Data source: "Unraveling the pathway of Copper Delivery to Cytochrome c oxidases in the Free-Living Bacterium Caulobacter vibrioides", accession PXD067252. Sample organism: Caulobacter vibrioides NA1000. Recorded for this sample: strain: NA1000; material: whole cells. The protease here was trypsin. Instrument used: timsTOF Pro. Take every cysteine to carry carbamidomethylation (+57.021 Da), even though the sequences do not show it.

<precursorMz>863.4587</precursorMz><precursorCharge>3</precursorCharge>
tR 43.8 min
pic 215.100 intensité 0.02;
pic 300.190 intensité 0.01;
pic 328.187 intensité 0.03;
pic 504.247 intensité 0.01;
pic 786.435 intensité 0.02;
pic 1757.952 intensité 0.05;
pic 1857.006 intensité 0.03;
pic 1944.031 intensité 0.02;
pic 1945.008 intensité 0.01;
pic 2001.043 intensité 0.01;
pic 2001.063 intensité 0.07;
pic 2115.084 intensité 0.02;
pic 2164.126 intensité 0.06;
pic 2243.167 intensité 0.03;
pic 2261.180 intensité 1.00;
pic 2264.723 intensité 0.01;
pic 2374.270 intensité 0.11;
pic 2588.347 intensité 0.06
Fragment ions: y21 at 2261.180 | y22 at 2374.270 | y19 at 2001.063 | p at 2588.347 | y20 at 2164.126 | y16 at 1757.952 | b3 at 328.187 | y17 at 1857.006 | y21-H2O at 2243.167 | y18 at 1944.031 | y15++ at 786.435 | b2 at 215.100 | int PYGSV at 504.247 | a3 at 300.190
Best candidate: DVIPYGSVWGNHAHLEGLNLVGLK, probability 90%
Modified residues: none | Calculated mass: 2587.3547 Da | Mass error: -0.2 ppm | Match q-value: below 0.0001 | Source protein: Acyl-[acyl-carrier-protein]--UDP-N-acetylglucosamine O-acyltransferase (lpxA, B8GWR1) | Position in protein: 175-198